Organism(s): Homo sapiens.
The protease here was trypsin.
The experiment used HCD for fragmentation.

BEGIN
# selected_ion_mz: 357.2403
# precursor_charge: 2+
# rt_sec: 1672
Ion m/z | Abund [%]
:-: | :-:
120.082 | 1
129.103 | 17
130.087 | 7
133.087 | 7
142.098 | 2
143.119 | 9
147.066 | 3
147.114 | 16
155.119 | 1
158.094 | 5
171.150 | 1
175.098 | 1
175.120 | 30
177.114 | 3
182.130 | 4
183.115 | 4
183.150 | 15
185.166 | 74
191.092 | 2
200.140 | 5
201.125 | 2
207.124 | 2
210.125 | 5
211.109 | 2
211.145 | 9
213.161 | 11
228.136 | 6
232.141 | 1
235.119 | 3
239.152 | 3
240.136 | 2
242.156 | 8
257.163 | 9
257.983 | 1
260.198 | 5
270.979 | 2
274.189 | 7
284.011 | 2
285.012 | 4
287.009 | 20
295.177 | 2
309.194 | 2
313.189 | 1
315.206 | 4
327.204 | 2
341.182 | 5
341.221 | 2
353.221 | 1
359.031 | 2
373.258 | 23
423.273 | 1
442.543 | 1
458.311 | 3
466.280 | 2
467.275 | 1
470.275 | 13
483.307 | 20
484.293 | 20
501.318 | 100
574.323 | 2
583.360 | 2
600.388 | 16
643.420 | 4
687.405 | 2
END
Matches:
1. LVQVVR | 95%
PTMs: none | Elemental formula: C32H60N10O8 | Theoretical neutral mass: 712.4596 Da | Error: +9.1 ppm | Bond coverage: 5 of 5
Fragment matches:
158.094,y(1)-NH3+
175.120,y(1)+
185.166,a(2)+
200.140,internal VQ-CO
213.161,b(2)+
228.136,internal VQ
257.163,y(2)-NH3+
274.189,y(2)+
327.204,internal VQV
341.221,b(3)+
373.258,y(3)+
483.307,y(4)-H2O+
484.293,y(4)-NH3+
501.318,y(4)+
583.360,y(5)-NH3+
600.388,y(5)+